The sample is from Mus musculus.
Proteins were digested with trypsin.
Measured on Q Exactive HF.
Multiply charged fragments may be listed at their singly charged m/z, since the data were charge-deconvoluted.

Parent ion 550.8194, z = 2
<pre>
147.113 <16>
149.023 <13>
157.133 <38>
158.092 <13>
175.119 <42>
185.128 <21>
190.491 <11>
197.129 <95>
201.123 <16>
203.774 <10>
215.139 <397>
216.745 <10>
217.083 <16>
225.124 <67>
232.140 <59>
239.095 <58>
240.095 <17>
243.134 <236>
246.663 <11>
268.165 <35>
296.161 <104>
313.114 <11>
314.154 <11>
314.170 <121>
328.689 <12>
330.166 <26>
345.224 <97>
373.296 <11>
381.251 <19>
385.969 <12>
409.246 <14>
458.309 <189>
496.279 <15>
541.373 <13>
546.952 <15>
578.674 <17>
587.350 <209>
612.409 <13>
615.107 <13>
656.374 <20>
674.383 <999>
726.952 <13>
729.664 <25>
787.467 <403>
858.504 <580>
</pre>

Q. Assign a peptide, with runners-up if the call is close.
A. ELALSELLGR - 0.99

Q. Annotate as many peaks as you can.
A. 157.133 (int. LA-CO), 158.092 (y1-NH3), 175.119 (y1), 185.128 (int. LA), 201.123 (int. LS), 215.139 (a2), 217.083 (int. SE), 225.124 (b2-H2O), 232.140 (y2), 243.134 (b2), 296.161 (b3-H2O), 314.170 (b3), 328.689 (y6-H2O++), 330.166 (int. LSE), 345.224 (y3), 409.246 (b4-H2O), 458.309 (y4), 496.279 (b5-H2O), 587.350 (y5), 656.374 (y6-H2O), 674.383 (y6), 787.467 (y7), 858.504 (y8)

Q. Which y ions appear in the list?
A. y1, y2, y3, y4, y5, y6, y7 and y8.

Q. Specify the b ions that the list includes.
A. b2 and b3.

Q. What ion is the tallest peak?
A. m/z 674.383, ion y6, the last 6 residues (SELLGR), charge 1+.